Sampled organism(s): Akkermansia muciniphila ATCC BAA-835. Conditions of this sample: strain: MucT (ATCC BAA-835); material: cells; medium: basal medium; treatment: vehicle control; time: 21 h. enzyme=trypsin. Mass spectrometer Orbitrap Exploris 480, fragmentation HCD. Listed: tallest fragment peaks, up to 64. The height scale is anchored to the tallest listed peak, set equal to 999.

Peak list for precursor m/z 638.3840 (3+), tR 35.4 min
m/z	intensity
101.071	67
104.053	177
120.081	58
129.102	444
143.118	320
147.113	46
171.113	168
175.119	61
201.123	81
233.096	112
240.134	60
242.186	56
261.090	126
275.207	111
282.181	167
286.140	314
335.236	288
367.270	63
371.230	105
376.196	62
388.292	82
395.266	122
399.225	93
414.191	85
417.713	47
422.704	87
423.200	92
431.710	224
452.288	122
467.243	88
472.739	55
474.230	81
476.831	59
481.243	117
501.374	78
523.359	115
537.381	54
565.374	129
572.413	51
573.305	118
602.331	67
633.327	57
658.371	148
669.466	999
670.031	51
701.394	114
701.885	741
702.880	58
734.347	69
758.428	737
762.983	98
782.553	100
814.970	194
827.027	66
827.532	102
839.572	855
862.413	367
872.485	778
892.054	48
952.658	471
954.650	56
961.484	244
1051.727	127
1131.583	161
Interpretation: MEKPFTQVLGLPALLKK (prob. 0.99)
Modified residues: none
Calculated monoisotopic mass: 1912.1220 Da
Intensity explained: 60%
Cleavages seen: 13 of 16
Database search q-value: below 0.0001
Organism: Akkermansia muciniphila
Observed mass: 1912.130 Da
Peak assignments:
147.113,y1
275.207,y2
388.292,y3
501.374,y4
572.413,y5
669.466,y6
335.236,y6²⁺
782.553,y7
839.572,y8
952.658,y9
476.831,y9²⁺
1051.727,y10
762.983,y14²⁺
827.027,y15²⁺
261.090,b2
734.347,b6
862.413,b7
431.710,b7²⁺
961.484,b8
481.243,b8²⁺
1131.583,b10
129.102,y1-H2O
422.704,b7-H2O²⁺
423.200,b7-NH3²⁺
233.096,a2
143.118,int(LG-CO)
171.113,int(LG)
242.186,int(LK)
282.181,int(LPA)
395.266,int(LPAL)
523.359,int(PALLK)
573.305,int(PFTQV)
101.071,immonium Q
104.053,immonium M
120.081,immonium F
827.532,y15²⁺ isotope